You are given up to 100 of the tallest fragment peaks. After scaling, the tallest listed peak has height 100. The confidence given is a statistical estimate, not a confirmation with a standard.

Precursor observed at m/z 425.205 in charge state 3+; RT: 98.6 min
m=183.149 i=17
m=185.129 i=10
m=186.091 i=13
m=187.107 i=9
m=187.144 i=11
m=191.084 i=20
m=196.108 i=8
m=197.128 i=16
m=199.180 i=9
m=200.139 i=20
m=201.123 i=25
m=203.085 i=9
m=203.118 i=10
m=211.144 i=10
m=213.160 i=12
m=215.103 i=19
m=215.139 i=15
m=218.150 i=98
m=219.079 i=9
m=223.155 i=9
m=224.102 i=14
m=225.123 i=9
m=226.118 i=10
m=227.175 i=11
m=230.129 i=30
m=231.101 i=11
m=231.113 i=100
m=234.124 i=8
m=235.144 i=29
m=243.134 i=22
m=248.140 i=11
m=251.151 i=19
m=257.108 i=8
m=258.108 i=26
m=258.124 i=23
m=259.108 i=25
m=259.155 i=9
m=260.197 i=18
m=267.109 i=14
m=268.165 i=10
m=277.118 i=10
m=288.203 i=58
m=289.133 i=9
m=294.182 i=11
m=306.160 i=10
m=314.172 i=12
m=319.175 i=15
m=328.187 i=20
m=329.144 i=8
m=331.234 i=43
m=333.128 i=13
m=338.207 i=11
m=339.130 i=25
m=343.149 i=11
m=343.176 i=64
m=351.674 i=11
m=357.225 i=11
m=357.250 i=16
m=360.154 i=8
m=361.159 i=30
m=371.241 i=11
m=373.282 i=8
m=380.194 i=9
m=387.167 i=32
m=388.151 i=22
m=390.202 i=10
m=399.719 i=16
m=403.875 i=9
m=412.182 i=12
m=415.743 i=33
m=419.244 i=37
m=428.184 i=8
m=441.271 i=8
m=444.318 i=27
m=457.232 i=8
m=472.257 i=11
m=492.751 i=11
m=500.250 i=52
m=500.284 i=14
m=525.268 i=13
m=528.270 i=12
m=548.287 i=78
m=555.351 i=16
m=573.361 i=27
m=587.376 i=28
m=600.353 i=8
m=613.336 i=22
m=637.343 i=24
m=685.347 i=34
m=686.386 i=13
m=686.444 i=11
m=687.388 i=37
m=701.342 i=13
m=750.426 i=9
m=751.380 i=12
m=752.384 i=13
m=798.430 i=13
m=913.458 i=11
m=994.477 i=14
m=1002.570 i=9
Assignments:
| m/z | ion |
|---|---|
| 306.160 | y2 |
| 419.244 | y3 |
| 548.287 | y4 |
| 685.347 | y5 |
| 343.176 | y5^2+ |
| 798.430 | y6 |
| 399.719 | y6^2+ |
| 913.458 | y7 |
| 457.232 | y7^2+ |
| 492.751 | y8^2+ |
| 528.270 | y9^2+ |
| 219.079 | b2 |
| 428.184 | b8^2+ |
| 289.133 | y2-NH3 |
| 226.118 | b3-CH4SO |
| 412.182 | b5-CH4SO |
| 525.268 | b6-CH4SO |
| 191.084 | a2 |
| 403.875 | p-CH4SO^3+ |
| 258.108 | AAD internal |
| 329.144 | AAAD internal |
| 380.194 | LHE internal |
Assignment: M(+15.99)AAADLHELMR [99%]
Formula: C52H88N16O17S2
Monoisotopic mass: 1272.5955 Da
Matched intensity: 22%
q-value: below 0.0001
Organism: Chlorobaculum tepidum
Neutral mass: 1272.593 Da
Order not fixed by the main ion series: M1-A2, M10-R11

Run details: Organism of origin: Chlorobaculum tepidum TLS. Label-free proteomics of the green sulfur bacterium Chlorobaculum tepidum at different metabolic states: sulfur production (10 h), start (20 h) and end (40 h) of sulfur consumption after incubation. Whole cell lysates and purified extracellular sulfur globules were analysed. Sample details: material: whole cell lysate; time: 40 hours post incubation. The peptides result from digestion with trypsin. Frag. method: HCD.